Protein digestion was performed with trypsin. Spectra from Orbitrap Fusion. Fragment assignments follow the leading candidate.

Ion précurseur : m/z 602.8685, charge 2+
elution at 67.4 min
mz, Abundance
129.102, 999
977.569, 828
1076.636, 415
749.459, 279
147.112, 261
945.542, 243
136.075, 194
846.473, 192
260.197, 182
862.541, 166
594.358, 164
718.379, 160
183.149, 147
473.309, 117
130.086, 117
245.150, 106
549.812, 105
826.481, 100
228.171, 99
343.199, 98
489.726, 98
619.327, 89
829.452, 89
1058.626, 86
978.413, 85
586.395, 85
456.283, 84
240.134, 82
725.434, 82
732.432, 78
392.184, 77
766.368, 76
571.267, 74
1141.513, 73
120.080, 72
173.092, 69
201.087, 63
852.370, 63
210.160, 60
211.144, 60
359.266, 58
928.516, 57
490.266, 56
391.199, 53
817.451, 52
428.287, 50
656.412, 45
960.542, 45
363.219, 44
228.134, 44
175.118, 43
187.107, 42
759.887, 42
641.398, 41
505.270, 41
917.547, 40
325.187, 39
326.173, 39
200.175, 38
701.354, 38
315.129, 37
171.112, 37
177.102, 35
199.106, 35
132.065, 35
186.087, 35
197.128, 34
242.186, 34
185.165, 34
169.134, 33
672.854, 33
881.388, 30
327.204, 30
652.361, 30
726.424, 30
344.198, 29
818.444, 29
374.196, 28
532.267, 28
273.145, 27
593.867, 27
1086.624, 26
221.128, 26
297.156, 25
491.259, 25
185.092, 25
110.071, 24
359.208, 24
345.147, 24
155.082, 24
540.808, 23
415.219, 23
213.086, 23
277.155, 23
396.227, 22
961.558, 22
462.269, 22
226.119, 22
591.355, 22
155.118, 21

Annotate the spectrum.
147.112 → y1
260.197 → y2
359.266 → y3
473.309 → y4
586.395 → y5
749.459 → y6
862.541 → y7
977.569 → y8
1076.636 → y9
228.171 → b2
343.199 → b3
456.283 → b4
732.432 → b6
846.473 → b7
945.542 → b8
1058.626 → b9
129.102 → y1-H2O
130.086 → y1-NH3
242.186 → y2-H2O
960.542 → y8-NH3
210.160 → b2-H2O
211.144 → b2-NH3
325.187 → b3-H2O
326.173 → b3-NH3
829.452 → b7-NH3
928.516 → b8-NH3
200.175 → a2
428.287 → a4
917.547 → a8
593.867 → precursor-H2O^2
594.358 → precursor-NH3^2
228.134 → internal LN
277.155 → internal IY
327.204 → internal LNV
391.199 → internal YLN
392.184 → internal DIY
490.266 → internal YLNV
505.270 → internal DIYL
136.075 → imm. Y
344.198 → b3 M+1
961.558 → y8-NH3 M+1

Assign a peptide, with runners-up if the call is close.
KVDIYLNVLK (confidence 99%)

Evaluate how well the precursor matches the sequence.
Referenced to the computed m/z of 602.8686, the error is -0.2 ppm.

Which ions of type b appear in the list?
b2, b3, b4, b6, b7, b8 and b9.

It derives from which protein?
Prolactin-2C2 (Prl2c2, P04095), residues 206 to 215 (not unique: other genes encoding it, 2).